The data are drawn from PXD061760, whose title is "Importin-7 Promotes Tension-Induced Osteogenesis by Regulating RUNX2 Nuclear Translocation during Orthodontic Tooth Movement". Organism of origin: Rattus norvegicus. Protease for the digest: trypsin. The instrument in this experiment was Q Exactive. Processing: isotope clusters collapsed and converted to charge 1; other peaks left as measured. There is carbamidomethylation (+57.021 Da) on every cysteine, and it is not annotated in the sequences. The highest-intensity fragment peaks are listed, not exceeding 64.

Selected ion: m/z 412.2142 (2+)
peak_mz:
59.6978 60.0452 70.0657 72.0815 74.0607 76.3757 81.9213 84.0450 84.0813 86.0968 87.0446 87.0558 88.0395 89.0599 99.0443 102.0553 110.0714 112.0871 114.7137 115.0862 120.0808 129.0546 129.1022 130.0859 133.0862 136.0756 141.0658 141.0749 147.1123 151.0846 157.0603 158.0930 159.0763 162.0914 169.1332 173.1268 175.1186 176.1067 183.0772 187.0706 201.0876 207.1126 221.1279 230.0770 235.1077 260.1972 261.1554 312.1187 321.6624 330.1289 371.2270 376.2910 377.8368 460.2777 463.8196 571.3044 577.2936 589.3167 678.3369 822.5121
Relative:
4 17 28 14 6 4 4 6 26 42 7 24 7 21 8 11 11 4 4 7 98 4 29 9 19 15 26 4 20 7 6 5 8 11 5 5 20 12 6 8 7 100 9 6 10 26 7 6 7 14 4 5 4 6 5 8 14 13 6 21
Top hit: SFEAELK
ID confidence: 0.60
Peak assignments: 207.1126 a(2), 120.0808 F immonium, 86.0968 L/I immonium, 129.1022 y(1)-H2O, 260.1972 y(2), 84.0813 K-NH3 immonium, 147.1123 y(1), 60.0452 a(1), 330.1289 int EAE, 589.3167 y(5), 102.0553 E immonium, 235.1077 b(2), 130.0859 y(1)-NH3, 571.3044 y(5)-H2O, 201.0876 int EA, 84.0450 E-H2O immonium, 183.0772 int EA-H2O, 460.2777 y(4), 312.1187 int EAE-H2O, 371.2270 y(3)-H2O